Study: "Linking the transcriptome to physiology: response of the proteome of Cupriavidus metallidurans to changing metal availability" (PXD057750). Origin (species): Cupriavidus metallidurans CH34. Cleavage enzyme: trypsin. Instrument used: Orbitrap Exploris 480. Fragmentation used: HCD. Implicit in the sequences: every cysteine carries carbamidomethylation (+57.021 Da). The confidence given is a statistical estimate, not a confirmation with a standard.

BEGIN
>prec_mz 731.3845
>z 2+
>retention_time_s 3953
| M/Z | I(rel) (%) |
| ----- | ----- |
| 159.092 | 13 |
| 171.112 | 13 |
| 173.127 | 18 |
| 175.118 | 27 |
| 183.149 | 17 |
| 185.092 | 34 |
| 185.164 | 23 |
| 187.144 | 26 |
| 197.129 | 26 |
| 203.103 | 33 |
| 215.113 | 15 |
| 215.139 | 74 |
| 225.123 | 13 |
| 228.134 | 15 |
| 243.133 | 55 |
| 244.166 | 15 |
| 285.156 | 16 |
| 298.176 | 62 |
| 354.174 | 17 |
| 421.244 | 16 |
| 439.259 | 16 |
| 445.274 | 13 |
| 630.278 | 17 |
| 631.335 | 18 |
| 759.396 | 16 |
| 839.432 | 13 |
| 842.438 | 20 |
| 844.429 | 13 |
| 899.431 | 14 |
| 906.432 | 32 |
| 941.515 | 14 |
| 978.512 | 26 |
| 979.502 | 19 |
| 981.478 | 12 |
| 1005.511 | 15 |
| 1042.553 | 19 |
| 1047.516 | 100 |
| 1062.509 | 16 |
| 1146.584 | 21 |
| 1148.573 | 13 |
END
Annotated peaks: 215.139 a2; 225.123 b2-H2O; 243.133 b2; 439.259 b4-H2O; 445.274 y4; 631.335 y6; 759.396 y7; 842.438 y8-CH4SO; 906.432 y8; 1005.511 y9; 1042.553 y10-CH4SO
Proposed peptides:
1. ELLTVM[Oxidation]QADQAVK (99%)
Modifications: oxidation on M6; Chemical formula: C62H108N16O22S; Theoretical neutral mass: 1460.7545 Da; Precursor mass error: -0.0 ppm; Explained intensity: 30%; Protein: DUF2059 domain-containing protein (Rmet_0714, Q1LQH6); Position in protein: 39-51; Protein's organism: Cupriavidus metallidurans; Stretches of unproven order: E1-L2, L3-T4, A8-D9, Q10-K13